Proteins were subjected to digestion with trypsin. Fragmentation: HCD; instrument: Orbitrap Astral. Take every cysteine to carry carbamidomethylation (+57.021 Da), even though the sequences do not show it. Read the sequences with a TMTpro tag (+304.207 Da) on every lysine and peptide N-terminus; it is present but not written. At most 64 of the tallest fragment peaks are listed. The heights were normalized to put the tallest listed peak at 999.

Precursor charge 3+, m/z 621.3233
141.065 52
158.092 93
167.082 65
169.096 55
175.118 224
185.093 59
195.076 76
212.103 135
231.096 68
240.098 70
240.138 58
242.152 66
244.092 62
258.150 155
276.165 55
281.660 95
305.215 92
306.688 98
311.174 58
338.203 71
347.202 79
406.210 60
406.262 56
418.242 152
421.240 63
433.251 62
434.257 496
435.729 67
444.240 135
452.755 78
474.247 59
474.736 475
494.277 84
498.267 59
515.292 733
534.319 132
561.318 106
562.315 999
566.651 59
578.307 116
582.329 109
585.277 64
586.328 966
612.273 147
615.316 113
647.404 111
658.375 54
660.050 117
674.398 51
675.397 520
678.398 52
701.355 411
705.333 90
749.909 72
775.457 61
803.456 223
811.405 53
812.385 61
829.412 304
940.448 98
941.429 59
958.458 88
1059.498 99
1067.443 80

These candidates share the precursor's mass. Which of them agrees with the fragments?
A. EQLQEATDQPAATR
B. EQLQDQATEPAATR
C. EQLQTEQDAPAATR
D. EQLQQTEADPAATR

EQLQTEQDAPAATR, choice C.

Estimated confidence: almost certain, 99%
Fragment ions:
- 158.092: y1-NH3
- 169.096: int AP
- 175.118: y1
- 231.096: int TE
- 244.092: int QD
- 258.150: y5²⁺
- 276.165: y2
- 305.215: tag ion
- 347.202: y3
- 406.210: y8-H2O²⁺
- 406.262: a1
- 418.242: y4
- 434.257: b1
- 498.267: y5-NH3
- 515.292: y5
- 534.319: a2
- 562.315: b2
- 585.277: y11-H2O²⁺
- 586.328: y6
- 615.316: prec-H2O³⁺
- 647.404: a3
- 658.375: b3-NH3
- 675.397: b3
- 701.355: y7
- 775.457: a4
- 803.456: b4
- 811.405: y8-H2O
- 812.385: y8-NH3
- 829.412: y8
- 940.448: y9-H2O
- 941.429: y9-NH3
- 958.458: y9
- 1059.498: y10